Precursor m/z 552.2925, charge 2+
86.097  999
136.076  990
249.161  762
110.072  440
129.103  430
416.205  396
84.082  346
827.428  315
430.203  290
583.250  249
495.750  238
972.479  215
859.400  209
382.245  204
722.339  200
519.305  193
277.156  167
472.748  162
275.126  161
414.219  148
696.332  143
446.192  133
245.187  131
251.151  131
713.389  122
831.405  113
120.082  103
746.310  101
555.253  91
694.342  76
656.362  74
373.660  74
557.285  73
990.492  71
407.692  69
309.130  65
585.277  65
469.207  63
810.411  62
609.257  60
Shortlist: {"LYNGHHHLL": "confident, 99%"}
Modified residues: none
Formula: C51H74N16O12
Bonds covered: 8 of 8
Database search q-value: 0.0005
Source protein: Gap junction alpha-3 protein (GJA3, Q9Y6H8)
Residues: 314-322
Organism: Homo sapiens
Neutral mass: 1102.570 Da
Residues whose order the peaks leave open: none
Identified fragments:
86.10 Imm-L/I
110.07 Imm-H
136.08 Imm-Y
245.19 y2
249.16 a2
251.15 HL internal
275.13 HH internal
277.16 b2
309.13 NGH internal
382.25 y3
414.22 y7^2
430.20 b7^2
446.19 NGHH internal
469.21 GHHH internal
495.75 y8^2
519.31 y4
557.29 a5
585.28 b5
656.36 y5
694.34 a6
713.39 y6
722.34 b6
810.41 y7-NH3
827.43 y7
831.41 a7
859.40 b7
972.48 b8
990.49 y8

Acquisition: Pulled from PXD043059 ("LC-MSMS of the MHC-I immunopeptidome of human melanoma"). organism=Homo sapiens. The analysis was done without digesting the sample with a protease. Source instrument: orbitrap.